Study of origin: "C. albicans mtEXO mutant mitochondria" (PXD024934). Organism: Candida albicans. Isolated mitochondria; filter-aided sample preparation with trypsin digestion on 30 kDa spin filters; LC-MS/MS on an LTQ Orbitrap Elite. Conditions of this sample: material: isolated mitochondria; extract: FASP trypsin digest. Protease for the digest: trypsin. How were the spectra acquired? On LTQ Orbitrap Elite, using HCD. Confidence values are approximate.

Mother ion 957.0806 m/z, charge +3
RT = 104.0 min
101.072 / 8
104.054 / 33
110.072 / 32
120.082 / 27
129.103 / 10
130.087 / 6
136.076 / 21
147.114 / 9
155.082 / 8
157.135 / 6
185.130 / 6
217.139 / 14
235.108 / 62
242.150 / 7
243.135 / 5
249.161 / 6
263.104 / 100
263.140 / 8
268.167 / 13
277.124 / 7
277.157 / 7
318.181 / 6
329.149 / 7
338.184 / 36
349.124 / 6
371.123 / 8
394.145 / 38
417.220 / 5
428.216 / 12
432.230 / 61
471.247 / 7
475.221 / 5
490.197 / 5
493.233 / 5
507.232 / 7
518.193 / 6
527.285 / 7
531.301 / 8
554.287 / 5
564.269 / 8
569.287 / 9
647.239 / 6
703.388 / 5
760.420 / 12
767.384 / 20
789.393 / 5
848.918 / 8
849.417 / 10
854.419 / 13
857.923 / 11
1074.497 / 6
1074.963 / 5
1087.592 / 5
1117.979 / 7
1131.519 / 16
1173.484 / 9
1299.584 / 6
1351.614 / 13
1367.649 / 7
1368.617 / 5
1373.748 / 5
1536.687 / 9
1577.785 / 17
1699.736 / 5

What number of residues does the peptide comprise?
It contains 26 residues.

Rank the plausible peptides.
DFMIQSGDFEYGQGYGGYSPTHNNGK, high, 99%

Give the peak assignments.
  263.104 b2
  235.108 a2
  432.230 y4
  394.145 b3
  104.054 immonium M
  110.072 immonium H
  120.082 immonium F
  136.076 immonium Y
  767.384 y7
  1131.519 y11
  1351.614 y13
  854.419 y8
  129.103 y1-H2O
  147.114 y1
  1173.484 y22-NH3++
  569.287 y5
  1536.687 y15
  101.072 immonium Q
  1117.979 y21++
  242.150 internal IQ
  507.232 b4
  318.181 y3
  130.087 y1-NH3
  1074.497 y10
  1368.617 y25-H2O++
  1699.736 y16

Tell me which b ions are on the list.
b2, b3 and b4.

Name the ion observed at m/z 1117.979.
The signal at m/z 1117.979 corresponds to y21++, namely the last 21 residues (SGDFEYGQGYGGYSPTHNNGK), charge 2+.

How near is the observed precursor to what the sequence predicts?
The error is +4.0 ppm relative to the theoretical m/z of 957.0768.

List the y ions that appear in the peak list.
y1, y3, y4, y5, y7, y8, y10, y11, y13, y15, y16 and y21.